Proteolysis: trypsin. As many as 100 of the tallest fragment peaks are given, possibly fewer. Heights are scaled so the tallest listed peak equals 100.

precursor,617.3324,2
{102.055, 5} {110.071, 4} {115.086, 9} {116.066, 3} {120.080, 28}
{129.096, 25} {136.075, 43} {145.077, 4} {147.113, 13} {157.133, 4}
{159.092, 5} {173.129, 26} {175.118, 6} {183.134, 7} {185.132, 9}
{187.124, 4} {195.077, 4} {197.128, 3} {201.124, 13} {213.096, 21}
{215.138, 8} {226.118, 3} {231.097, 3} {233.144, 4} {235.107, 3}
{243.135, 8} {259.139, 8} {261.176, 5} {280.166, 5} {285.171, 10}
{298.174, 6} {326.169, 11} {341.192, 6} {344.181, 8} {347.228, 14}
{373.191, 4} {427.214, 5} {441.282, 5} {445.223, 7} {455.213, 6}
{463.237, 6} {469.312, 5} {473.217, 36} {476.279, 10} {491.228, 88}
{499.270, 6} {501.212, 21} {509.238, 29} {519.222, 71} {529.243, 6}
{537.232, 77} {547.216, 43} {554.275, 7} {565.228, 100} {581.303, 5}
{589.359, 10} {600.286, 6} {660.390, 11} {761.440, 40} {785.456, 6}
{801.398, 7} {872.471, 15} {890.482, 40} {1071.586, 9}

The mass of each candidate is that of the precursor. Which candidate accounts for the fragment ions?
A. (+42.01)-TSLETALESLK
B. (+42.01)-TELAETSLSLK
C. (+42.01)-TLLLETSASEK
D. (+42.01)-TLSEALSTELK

A
b and y ions matched to peaks: 10 for A, 2 for B, 1 for C and 5 for D.

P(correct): 99%
Annotation: 147.113 -> y1 +K | 347.228 -> y3 +SL | 476.279 -> y4 +E | 589.359 -> y5 +L | 660.390 -> y6 +A | 761.440 -> y7 +T | 890.482 -> y8 +E | 231.097 -> b2 +(+42.01)-TS | 344.181 -> b3 +L | 473.217 -> b4 +E | 872.471 -> y8-H2O | 326.169 -> b3-H2O | 455.213 -> b4-H2O | 102.055 -> Imm-E